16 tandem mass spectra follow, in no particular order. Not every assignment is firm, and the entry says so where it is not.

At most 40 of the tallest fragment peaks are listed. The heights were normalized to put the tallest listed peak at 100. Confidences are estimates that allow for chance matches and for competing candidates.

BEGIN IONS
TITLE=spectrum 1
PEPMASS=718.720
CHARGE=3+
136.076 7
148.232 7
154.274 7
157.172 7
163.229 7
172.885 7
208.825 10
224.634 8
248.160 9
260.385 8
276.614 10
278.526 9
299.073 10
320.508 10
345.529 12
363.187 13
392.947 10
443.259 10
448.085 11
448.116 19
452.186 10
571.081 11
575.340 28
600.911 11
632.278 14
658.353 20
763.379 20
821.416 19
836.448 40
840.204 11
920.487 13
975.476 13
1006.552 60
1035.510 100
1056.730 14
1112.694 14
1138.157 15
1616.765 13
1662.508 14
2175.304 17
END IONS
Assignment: YPGGLLGYVDIGINFVIDTK
Probability: 90%
Fragment matches:
136.076 imm Y
248.160 y2
363.187 y3
575.340 y5
658.353 b7
821.416 b8
836.448 y7
920.487 b9
1006.552 y9
1035.510 b10

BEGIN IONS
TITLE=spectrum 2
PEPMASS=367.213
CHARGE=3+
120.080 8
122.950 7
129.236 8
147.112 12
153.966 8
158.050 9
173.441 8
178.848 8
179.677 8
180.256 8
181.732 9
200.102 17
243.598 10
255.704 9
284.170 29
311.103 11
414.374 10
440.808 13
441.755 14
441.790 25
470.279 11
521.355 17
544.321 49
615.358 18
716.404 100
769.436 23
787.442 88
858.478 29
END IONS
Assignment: LGAAATAFLHK
Probability: 99%
Fragment matches:
120.080 imm F
147.112 y1
200.102 internal-GAA
284.170 y2
544.321 y4
615.358 y5
716.404 y6
769.436 y7-H2O
787.442 y7
858.478 y8

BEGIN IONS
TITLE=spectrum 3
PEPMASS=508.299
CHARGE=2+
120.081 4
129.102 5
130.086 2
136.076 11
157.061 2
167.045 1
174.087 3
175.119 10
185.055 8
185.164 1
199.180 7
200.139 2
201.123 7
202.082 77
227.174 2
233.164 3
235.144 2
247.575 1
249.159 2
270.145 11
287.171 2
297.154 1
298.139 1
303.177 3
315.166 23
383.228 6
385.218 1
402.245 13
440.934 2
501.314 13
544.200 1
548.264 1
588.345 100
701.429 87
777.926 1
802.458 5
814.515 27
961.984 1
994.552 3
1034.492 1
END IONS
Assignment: SNILSVVQR
Probability: 99%
Fragment matches:
174.087 a2
175.119 y1
185.055 b2-NH3
199.180 internal-IL-CO
201.123 internal-LS
202.082 b2
227.174 internal-IL
287.171 a3
297.154 b3-H2O
298.139 b3-NH3
303.177 y2
315.166 b3
385.218 y3-NH3
402.245 y3
501.314 y4
588.345 y5
701.429 y6
814.515 y7

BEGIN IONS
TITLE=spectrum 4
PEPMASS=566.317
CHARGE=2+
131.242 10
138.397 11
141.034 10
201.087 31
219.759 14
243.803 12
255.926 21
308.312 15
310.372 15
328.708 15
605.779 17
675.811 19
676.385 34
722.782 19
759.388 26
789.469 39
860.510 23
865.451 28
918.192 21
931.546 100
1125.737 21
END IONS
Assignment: AEAALISELSK
Probability: 90%
Fragment matches:
201.087 b2
676.385 y6
789.469 y7
860.510 y8
931.546 y9

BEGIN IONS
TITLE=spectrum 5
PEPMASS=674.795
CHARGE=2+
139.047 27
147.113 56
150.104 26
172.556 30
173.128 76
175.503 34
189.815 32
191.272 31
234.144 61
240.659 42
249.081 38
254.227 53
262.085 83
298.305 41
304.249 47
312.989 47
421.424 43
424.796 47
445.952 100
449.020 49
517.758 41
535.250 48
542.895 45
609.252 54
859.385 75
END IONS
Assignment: NM[+15.9949]EVQNYGYSK
Probability: 90%
Fragment matches:
147.113 y1
234.144 y2
262.085 b2
535.250 y9-H2O++
609.252 y10-NH3++
859.385 y7

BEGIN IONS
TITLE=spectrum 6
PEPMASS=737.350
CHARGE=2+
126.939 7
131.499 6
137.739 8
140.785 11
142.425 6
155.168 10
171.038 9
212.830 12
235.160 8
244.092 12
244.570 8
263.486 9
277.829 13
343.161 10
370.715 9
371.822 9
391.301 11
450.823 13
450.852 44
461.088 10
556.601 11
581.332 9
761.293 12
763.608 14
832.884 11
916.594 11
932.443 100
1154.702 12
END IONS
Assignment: ENVAQPENSVGSSR
Probability: 60%
Fragment matches:
244.092 b2
343.161 b3
932.443 y9

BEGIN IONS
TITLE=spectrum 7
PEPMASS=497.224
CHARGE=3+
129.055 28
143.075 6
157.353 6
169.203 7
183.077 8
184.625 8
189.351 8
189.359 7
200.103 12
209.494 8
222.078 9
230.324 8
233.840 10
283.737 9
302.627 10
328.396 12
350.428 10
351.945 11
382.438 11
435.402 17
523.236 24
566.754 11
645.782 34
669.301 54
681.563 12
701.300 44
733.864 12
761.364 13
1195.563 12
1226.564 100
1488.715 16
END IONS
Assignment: AQSASHM[+15.9949]ELENEK
Probability: 90%
Fragment matches:
183.077 b2-NH3
200.103 b2
523.236 y8++
566.754 y9++
645.782 y11++
701.300 y12-NH3++
761.364 y6
1226.564 y11-CH4SO

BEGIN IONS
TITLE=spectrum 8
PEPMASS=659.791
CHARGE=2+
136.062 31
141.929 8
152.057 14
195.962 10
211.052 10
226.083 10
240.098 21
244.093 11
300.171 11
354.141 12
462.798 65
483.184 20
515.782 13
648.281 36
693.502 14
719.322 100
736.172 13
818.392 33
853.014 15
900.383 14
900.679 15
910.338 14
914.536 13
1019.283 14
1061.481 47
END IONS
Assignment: EQNEVAEENEK
Probability: 90%
Fragment matches:
226.083 internal-NE-H2O
240.098 b2-H2O
244.093 internal-NE
354.141 b3-H2O
483.184 b4-H2O
648.281 y5
719.322 y6
818.392 y7
1061.481 y9

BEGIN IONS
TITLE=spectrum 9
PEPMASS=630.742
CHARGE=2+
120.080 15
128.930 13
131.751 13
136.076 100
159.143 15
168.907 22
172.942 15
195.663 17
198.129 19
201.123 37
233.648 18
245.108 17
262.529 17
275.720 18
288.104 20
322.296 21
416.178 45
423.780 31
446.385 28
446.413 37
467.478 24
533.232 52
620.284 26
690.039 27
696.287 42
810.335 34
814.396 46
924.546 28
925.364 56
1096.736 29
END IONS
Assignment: GDYDNYDQDR
Probability: 90%
Fragment matches:
136.076 imm Y
533.232 y4
696.287 y5
810.335 y6
925.364 y7

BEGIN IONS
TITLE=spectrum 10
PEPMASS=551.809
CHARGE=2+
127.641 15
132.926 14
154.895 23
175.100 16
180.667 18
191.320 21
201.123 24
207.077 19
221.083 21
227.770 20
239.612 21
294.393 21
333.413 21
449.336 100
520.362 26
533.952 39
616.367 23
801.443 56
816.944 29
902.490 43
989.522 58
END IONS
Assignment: LSTANADIVAK
Probability: 90%
Fragment matches:
201.123 b2
616.367 y6
801.443 y8
902.490 y9
989.522 y10

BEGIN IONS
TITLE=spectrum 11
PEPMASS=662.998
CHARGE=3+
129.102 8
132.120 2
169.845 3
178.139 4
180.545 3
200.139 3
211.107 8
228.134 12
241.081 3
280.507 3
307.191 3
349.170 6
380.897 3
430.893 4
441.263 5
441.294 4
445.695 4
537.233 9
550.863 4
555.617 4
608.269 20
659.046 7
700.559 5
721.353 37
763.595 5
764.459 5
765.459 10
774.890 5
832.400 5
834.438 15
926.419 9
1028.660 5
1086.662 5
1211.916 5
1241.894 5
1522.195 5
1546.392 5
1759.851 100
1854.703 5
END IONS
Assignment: LNPDDDKQNILLAGMSDK
Probability: 90%
Fragment matches:
129.102 y1-H2O
200.139 a2
211.107 b2-NH3
228.134 b2
349.170 y3
537.233 y5
608.269 y6
721.353 y7
834.438 y8
926.419 b8
1759.851 y16

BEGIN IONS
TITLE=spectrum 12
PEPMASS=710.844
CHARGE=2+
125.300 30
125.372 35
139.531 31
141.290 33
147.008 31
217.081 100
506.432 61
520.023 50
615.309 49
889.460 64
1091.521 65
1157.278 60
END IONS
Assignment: TDIDSPDTTNTIK
Probability: 90%
Fragment matches:
217.081 b2
889.460 y8
1091.521 y10

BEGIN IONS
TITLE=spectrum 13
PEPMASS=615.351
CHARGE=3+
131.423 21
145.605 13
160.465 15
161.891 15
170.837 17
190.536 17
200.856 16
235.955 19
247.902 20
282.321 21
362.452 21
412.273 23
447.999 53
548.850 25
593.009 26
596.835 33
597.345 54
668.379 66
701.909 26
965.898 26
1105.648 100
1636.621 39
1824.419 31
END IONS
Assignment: GLSPSPLSPLNIATALHR
Probability: 90%
Fragment matches:
596.835 y11++
597.345 y5
668.379 y6
701.909 y13++
1105.648 y10

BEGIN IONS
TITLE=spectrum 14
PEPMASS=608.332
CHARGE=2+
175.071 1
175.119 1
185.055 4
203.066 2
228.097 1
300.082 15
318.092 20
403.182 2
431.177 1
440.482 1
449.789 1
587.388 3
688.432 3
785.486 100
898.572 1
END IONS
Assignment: DSDLPTSLLVR
Probability: 99%
Fragment matches:
175.071 a2
175.119 y1
185.055 b2-H2O
203.066 b2
300.082 b3-H2O
318.092 b3
403.182 a4
431.177 b4
449.789 y8++
587.388 y5
688.432 y6
785.486 y7
898.572 y8

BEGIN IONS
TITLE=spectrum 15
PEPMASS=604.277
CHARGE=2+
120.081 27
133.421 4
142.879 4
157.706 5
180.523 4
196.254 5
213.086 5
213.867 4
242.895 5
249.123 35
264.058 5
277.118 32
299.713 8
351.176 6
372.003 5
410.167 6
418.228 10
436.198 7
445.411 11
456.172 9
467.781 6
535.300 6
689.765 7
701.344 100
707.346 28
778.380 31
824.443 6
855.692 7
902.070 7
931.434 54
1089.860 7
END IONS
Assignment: FETEPADGDVK
Probability: 90%
Fragment matches:
120.081 imm F
249.123 a2
277.118 b2
351.176 y7++
418.228 y4
456.172 internal-PADGD
701.344 y7
931.434 y9

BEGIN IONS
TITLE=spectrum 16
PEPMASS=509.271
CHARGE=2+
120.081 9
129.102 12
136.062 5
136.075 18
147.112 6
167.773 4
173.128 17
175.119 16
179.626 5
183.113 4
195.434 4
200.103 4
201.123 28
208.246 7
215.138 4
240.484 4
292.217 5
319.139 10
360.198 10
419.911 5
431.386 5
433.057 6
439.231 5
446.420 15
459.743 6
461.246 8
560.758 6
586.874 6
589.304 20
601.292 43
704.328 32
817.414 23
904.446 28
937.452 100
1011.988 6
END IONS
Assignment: LSLDQTGQR
Probability: 99%
Fragment matches:
173.128 a2
175.119 y1
183.113 b2-H2O
201.123 b2
360.198 y3
461.246 y4
589.304 y5
704.328 y6
817.414 y7
904.446 y8

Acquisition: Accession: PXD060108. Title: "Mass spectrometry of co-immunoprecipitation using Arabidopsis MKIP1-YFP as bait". The sample was obtained from Arabidopsis thaliana. Enzyme: trypsin. Source instrument: Q Exactive. Processing: isotope clusters collapsed and converted to charge 1; other peaks left as measured.